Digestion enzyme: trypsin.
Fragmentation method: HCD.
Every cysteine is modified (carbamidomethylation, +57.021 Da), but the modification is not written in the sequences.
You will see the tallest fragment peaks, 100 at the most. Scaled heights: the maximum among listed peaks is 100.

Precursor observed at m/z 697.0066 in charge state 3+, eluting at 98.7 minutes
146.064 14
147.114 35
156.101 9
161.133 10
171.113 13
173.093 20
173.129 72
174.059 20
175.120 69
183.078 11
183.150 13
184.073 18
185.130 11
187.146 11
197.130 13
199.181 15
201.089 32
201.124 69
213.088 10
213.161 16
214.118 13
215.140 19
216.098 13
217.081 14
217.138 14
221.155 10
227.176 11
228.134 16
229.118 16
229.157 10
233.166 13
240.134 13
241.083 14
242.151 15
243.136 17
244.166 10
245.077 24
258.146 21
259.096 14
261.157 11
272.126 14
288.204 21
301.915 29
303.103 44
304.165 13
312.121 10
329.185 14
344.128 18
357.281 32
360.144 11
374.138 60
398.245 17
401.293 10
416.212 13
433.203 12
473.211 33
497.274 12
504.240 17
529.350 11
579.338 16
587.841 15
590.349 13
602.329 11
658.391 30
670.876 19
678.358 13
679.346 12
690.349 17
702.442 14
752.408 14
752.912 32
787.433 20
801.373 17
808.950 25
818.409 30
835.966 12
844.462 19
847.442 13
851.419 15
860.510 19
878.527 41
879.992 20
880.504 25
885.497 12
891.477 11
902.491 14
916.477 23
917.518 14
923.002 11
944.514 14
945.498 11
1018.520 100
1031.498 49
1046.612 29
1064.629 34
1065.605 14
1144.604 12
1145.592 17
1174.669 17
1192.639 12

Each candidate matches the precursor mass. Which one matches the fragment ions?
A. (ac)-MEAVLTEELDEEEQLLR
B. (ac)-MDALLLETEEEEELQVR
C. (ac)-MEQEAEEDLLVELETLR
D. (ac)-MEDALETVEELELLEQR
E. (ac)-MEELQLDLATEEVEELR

(ac)-MEAVLTEELDEEEQLLR, choice A. Ion matches (b and y): 13 for A, 4 for B, 4 for C, 5 for D and 4 for E.

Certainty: 99%
Peak assignments: 146.064 a1, 174.059 b1, 175.120 y1, 288.204 y2, 303.103 b2, 360.144 int. TEE, 374.138 b3, 401.293 y3, 473.211 b4, 529.350 y4, 658.391 y5, 787.433 y6, 916.477 y7, 1031.498 y8, 1144.604 y9